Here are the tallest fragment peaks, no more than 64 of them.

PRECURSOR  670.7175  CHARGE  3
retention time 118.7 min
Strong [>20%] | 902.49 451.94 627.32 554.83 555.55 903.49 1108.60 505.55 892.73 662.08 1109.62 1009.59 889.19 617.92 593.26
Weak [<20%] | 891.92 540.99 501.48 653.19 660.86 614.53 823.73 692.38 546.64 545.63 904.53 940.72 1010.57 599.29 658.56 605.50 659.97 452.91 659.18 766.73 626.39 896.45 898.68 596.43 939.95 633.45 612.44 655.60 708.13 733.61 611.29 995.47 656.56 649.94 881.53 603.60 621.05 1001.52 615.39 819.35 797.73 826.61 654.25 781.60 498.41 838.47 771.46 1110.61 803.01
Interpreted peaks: 692.38 is y5; 902.49 is y7 +PI; 451.94 is y7^2; 1001.52 is y8 +V; 501.48 is y8^2; 614.53 is y10^2 +LI; 891.92 is y16^2; 611.29 is b6; 896.45 is b9 +DGL; 1009.59 is b10 +I; 505.55 is b10^2; 1108.60 is b11 +V; 554.83 is b11^2; 603.60 is b12^2 +P; 659.97 is b13^2 +I; 733.61 is b14^2 +F; 627.32 is b17^3 +QER; 605.50 is y10-18^2; 593.26 is b6-18; 903.49 is y7 13C; 1010.57 is b10 13C; 1109.62 is b11 13C
Interpretation: NIGPTKDGLIVPIFQERL (very strong)
Theoretical neutral mass: 2009.1310 Da
Mass error: -0.1 ppm
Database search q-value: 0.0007
Protein: Tissue alpha-L-fucosidase (FUCA1, P04066)
Protein's organism: Homo sapiens
Observed mass: 2009.131 Da
Order taken from the database: N1-I2, G3-K6, D7-G8, Q15-R17

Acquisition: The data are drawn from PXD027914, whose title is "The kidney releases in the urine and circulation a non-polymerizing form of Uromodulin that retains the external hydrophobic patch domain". Sample species: Homo sapiens. Proteins were cut into peptides with chymotrypsin. Fragmentation = CID. Fragment tolerance: 0.5 m/z.